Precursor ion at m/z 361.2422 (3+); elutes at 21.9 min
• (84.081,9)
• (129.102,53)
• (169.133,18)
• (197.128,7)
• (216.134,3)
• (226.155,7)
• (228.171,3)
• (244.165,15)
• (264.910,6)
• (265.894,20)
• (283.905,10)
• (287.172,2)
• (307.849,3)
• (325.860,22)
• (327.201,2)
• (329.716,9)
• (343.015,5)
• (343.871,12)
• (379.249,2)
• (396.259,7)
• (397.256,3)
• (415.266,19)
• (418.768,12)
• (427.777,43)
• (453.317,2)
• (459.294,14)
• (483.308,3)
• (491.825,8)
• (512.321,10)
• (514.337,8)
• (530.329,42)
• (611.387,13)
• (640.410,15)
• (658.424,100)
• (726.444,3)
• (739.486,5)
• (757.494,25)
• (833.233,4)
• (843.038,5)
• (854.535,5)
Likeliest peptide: VKPVKASKPK
Posterior probability: 99%
Next best: none in contention
Formula: C50H92N14O12
Error: +2.6 ppm
Explained intensity: 81%
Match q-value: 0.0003
Observed mass: 1080.705 Da
Interpreted peaks: 84.081: immonium K-NH3, 129.102: y1-H2O, 169.133: int(PV-CO), 197.128: int(PV), 216.134: int(SK), 226.155: y2-H2O, 228.171: b2, 244.165: y2, 287.172: int(KAS), 329.716: y6++, 379.249: y7++, 396.259: int(PVKA), 415.266: int(KASK), 418.768: y8-H2O++, 427.777: y8++, 453.317: int(KPVK), 459.294: y4, 483.308: y9-NH3++, 491.825: y9++, 512.321: y5-H2O, 530.329: y5, 611.387: int(PVKASK), 640.410: y6-H2O, 658.424: y6, 739.486: y7-H2O, 757.494: y7

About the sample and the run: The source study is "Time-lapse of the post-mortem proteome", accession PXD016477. The biological source of the sample is Mus musculus. Experimental condition: strain: CBB6F1; material: mandible (dentary); genotype: wild type; treatment: post-mortem at 21 °C; time: 24 h post-mortem. The peptides result from digestion with trypsin. The spectra were recorded on Q Exactive.